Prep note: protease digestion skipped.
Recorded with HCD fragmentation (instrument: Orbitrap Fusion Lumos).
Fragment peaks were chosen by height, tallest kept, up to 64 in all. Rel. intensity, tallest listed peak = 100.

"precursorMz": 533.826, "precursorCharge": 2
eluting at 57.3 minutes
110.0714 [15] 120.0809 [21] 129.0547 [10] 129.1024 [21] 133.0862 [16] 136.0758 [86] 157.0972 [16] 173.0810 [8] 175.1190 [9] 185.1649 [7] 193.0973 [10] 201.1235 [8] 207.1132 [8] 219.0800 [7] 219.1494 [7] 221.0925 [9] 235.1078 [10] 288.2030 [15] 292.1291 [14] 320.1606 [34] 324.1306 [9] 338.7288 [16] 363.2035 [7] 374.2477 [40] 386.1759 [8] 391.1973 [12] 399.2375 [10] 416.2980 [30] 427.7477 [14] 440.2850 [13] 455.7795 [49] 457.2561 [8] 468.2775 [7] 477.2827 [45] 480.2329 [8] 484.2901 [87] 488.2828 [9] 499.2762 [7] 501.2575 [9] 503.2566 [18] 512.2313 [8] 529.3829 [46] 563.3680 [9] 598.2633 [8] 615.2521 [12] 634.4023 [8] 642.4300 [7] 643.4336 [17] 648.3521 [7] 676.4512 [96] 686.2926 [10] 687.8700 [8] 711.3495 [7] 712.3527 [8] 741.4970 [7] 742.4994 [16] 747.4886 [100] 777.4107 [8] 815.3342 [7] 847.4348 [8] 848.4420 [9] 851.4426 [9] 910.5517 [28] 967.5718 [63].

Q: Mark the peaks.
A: y2 +RI 288.2030 | y3 +K 416.2980 | y4 +I 529.3829 | y5 +F 676.4512 | y5²⁺ 338.7288 | y6 +A 747.4886 | y6²⁺ 374.2477 | y7 +Y 910.5517 | y7²⁺ 455.7795 | y8 +G 967.5718 | y8²⁺ 484.2901 | b2 +VG 157.0972 | b3 +Y 320.1606 | b4 +A 391.1973 | b8²⁺ 468.2775 | a2 129.1024 | a4 363.2035 | internal-GY-CO 193.0973 | internal-YA-CO 207.1132 | internal-GY 221.0925 | internal-YA 235.1078 | internal-GYA 292.1291 | imm F 120.0809 | imm Y 136.0758

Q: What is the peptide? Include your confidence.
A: {"VGYAFIKRI": "high"}

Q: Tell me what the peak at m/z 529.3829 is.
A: m/z 529.3829 represents y4, namely the last 4 residues (IKRI), charge 1+.

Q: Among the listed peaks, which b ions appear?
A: b2, b3, b4 and b8.